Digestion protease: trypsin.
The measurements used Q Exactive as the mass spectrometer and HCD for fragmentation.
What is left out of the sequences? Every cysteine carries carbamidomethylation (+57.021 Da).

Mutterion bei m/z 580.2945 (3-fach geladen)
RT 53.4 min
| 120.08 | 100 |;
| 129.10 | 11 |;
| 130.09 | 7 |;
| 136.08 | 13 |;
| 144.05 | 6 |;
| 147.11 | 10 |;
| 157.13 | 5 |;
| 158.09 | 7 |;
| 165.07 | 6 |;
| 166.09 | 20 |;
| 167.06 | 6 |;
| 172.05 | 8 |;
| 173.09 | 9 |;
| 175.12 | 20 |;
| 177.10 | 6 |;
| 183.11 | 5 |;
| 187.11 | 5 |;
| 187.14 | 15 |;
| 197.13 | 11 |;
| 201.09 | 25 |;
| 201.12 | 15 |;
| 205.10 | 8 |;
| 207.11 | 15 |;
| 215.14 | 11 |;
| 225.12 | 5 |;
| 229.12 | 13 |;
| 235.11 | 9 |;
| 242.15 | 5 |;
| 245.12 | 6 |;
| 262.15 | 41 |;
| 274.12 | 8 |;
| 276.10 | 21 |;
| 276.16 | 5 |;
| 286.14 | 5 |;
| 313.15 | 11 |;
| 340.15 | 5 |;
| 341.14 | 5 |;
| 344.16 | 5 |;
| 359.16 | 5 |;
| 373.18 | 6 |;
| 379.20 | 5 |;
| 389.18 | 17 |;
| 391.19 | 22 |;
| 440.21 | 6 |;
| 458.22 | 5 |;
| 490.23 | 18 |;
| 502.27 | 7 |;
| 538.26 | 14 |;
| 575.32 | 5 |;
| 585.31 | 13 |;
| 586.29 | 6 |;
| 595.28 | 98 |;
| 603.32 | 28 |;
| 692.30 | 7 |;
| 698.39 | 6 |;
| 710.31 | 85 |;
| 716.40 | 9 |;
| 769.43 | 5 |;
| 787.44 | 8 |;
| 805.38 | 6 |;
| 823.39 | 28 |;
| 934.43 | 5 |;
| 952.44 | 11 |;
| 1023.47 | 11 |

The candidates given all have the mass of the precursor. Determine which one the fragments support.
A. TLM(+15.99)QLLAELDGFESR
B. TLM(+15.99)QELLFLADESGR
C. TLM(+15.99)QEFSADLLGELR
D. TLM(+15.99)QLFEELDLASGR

Selected: A, TLM(+15.99)QLLAELDGFESR. Matched b and y ions per candidate: 14 for A, 3 for B, 3 for C and 4 for D.

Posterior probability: 0.99
Annotation: 120.08 [Imm-F]; 158.09 [y1-NH3]; 173.09 [int. AE-CO]; 175.12 [y1]; 177.10 [int. GF-CO]; 187.14 [a2]; 197.13 [b2-H2O]; 201.09 [int. AE]; 201.12 [int. LD-CO]; 205.10 [int. GF]; 215.14 [b2]; 229.12 [int. LD]; 242.15 [int. QL]; 245.12 [y2-NH3]; 262.15 [y2]; 276.10 [int. M(+15.99)Q]; 286.14 [int. LDG]; 344.16 [b3-H2O]; 373.18 [y3-H2O]; 389.18 [int. LM(+15.99)Q]; 391.19 [y3]; 490.23 [b4]; 502.27 [int. LM(+15.99)QL]; 538.26 [y4]; 575.32 [a5]; 585.31 [b5-H2O]; 586.29 [b5-NH3]; 595.28 [y5]; 603.32 [b5]; 692.30 [y6-H2O]; 698.39 [b6-H2O]; 710.31 [y6]; 716.40 [b6]; 769.43 [b7-H2O]; 787.44 [b7]; 805.38 [y7-H2O]; 823.39 [y7]; 934.43 [y8-H2O]; 952.44 [y8]; 1023.47 [y9]